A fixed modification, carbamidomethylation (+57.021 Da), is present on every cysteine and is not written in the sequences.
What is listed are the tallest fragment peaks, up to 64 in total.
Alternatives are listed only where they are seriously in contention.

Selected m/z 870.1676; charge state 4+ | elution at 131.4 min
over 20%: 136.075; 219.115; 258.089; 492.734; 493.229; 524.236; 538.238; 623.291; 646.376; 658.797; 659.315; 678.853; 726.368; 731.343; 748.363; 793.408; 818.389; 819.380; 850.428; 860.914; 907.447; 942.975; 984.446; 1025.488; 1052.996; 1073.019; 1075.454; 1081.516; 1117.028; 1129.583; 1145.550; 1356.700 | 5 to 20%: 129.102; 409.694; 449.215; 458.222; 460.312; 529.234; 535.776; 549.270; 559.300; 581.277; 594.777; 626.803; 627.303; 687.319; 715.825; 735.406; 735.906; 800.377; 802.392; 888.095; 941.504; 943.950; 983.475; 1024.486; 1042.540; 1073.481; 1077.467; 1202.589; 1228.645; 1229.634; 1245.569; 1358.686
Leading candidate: M[Oxidation]VGRVGDSPCLGAGGYADNDIGAVSTTGHGESILK (confidence 0.99)
Calculated monoisotopic mass: 3476.6300 Da | Error: +3.2 ppm | Bond coverage: 21 of 34 | Protein: Isoaspartyl peptidase/L-asparaginase (ASRGL1, Q7L266) | Taxon: Homo sapiens | Measured neutral mass: 3476.641 Da | Order not fixed by the main ion series: M1-V5, G6-D7, D18-D20, G22-A23, T27-H29, G30-E31, S32-I33, L34-K35
Labelled peaks: 460.312 y4, 646.376 y6, 941.504 y9, 1042.540 y10, 1129.583 y11, 1228.645 y12, 1356.700 y14, 678.853 y14^2, 735.406 y15^2, 907.447 y18^2, 942.975 y19^2, 1024.486 y20^2, 1052.996 y21^2, 1081.516 y22^2, 1117.028 y23^2, 1145.550 y24^2, 559.300 b5, 731.343 b7, 818.389 b8, 409.694 b8^2, 458.222 b9^2, 1075.454 b10, 538.238 b10^2, 594.777 b11^2, 1245.569 b12, 623.291 b12^2, 658.797 b13^2, 687.319 b14^2, 715.825 b15^2, 1073.481 b33^3, 129.102 y1-H2O, 1073.019 y22-NH3^2, 800.377 b8-H2O, 449.215 b9-H2O^2, 529.234 b10-H2O^2, 219.115 a2, 258.089 internal PC, 136.075 immonium Y, 735.906 y15^2+i

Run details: The biological source of the sample is Homo sapiens. The sample: material: colorectal tissue, microdissected cells (FFPE); clinical group: adenoma. For digestion, trypsin was used. Which fragmentation method? HCD.